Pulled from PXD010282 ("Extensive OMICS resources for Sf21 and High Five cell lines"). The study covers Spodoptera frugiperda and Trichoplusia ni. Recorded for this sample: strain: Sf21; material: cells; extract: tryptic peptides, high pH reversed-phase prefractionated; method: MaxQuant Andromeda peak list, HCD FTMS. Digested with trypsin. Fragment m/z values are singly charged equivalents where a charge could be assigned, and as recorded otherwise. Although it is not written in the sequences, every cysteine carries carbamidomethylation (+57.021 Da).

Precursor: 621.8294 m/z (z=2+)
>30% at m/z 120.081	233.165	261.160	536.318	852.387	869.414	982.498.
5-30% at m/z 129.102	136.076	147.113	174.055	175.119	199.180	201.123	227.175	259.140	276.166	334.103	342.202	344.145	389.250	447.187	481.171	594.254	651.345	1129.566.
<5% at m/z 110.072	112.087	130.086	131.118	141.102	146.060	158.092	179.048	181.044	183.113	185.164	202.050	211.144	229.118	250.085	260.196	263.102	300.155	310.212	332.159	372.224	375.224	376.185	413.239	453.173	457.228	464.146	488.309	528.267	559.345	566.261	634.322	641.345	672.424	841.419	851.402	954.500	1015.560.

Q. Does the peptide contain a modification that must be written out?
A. Yes, record dioxidation on W4.

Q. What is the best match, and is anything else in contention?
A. IFIW(+31.99)DFLTR - fairly high

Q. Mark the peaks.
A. [(112.09, "imm(R-NH3)"), (120.08, "imm(F)"), (158.09, "y1-NH3"), (175.12, "y1"), (233.17, "a2"), (259.14, "y2-NH3"), (261.16, "b2"), (263.10, "int DF"), (276.17, "y2"), (332.16, "int IW(+31.99)"), (334.10, "int W(+31.99)D"), (372.22, "y3-NH3"), (376.19, "int DFL"), (389.25, "y3"), (447.19, "int IW(+31.99)D"), (481.17, "int W(+31.99)DF"), (536.32, "y4"), (594.25, "int FIW(+31.99)D"), (634.32, "y5-NH3"), (651.35, "y5"), (851.40, "y6-H2O"), (852.39, "y6-NH3"), (869.41, "y6"), (982.50, "y7"), (1129.57, "y8")]

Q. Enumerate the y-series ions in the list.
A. y1, y2, y3, y4, y5, y6, y7 and y8.

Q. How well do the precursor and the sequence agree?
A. Against the calculated m/z of 621.8295, the error is -0.2 ppm.

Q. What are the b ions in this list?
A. b2.